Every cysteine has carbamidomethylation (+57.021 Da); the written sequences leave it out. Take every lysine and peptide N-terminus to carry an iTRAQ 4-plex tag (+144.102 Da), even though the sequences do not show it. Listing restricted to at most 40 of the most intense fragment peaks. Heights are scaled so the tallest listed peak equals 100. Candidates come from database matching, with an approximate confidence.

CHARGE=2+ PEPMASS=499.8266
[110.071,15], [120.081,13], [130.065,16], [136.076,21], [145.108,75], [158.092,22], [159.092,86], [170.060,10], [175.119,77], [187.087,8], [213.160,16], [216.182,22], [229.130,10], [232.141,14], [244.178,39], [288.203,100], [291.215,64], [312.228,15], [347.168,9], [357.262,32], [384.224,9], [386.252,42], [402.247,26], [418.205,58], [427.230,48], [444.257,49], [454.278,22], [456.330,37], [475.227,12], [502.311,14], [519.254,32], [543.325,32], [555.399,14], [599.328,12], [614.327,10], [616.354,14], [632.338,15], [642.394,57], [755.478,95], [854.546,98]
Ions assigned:
intact tag: 145.11
y1-NH3+: 158.09
y1+: 175.12
a1+: 216.18
y2-NH3+: 229.13
b1+: 244.18
IVV internal: 312.23
b2+: 357.26
y4-NH3+: 427.23
y4+: 444.26
b3+: 456.33
y5+: 543.33
b4+: 555.40
y6+: 642.39
y7+: 755.48
Matches:
1) VIVVPTAR	very strong, 99%
Mods: only the fixed ones | Chemical formula: C43[13C]3H83N12[15N]O11 | Monoisotopic mass: 997.6406 Da | Precursor error: -2.0 ppm | Explained intensity: 46% | Bonds covered: 5 of 7 | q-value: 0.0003 | Protein: Isoleucine--tRNA ligase, mitochondrial (Iars2, Q8BIJ6) | Measured neutral mass: 997.639 Da

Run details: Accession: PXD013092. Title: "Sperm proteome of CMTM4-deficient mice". Sampled organism(s): Mus musculus. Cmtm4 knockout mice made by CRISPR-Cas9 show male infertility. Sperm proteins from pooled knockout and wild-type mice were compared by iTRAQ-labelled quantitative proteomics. Conditions of this sample: material: sperm; itraq mix: Cmtm4 knockout and wild type. Enzymatic digestion was performed using trypsin. Note that the instrument was Q Exactive.